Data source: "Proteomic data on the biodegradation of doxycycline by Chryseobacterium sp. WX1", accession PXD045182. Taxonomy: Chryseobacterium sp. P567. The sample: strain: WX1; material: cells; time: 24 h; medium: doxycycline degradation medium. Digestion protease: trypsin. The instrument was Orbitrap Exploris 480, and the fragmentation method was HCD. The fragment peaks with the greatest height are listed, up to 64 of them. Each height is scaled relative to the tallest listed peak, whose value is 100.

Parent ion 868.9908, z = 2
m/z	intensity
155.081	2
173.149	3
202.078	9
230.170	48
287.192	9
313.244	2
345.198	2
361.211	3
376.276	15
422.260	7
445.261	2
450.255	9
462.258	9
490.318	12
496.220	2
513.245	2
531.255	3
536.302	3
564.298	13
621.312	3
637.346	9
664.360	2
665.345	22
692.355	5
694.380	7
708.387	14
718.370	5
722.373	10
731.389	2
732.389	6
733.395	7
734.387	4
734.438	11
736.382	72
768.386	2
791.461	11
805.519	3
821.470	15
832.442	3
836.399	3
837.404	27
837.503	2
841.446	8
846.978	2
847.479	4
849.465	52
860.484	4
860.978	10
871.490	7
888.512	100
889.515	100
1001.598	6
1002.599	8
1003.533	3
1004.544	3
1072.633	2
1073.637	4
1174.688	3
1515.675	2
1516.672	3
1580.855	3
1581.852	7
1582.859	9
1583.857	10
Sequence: [TMT6plex]-GYNTAIPGPFNK[TMT6plex] [0.99]
Modified residues: a TMT 6/10/11-plex tag on the N-terminus and a TMT 6/10/11-plex tag on K12
Elemental formula: C75[13C]8H127N17[15N]2O21
Precursor error: +0.4 ppm
Backbone bonds with an ion: 10 of 11
Protein match: DUF1573 domain-containing protein (EU348_05225, A0A411DJT0)
Cleavage: one end was not made by the enzyme
Fragment matches: 376.276 y1; 490.318 y2; 734.438 y4; 791.461 y5; 888.512 y6; 1001.598 y7; 1072.633 y8; 287.192 b1; 450.255 b2; 564.298 b3; 665.345 b4; 736.382 b5; 849.465 b6; 1003.533 b8; 871.490 y6-NH3; 718.370 b5-H2O; 832.442 b6-NH3; 422.260 a2; 536.302 a3; 708.387 a5; 821.470 a6; 860.484 parent-NH3++; 155.081 int PG; 513.245 int PGPFN; 230.170 intact tag; 889.515 y6 isotope; 1004.544 b8 isotope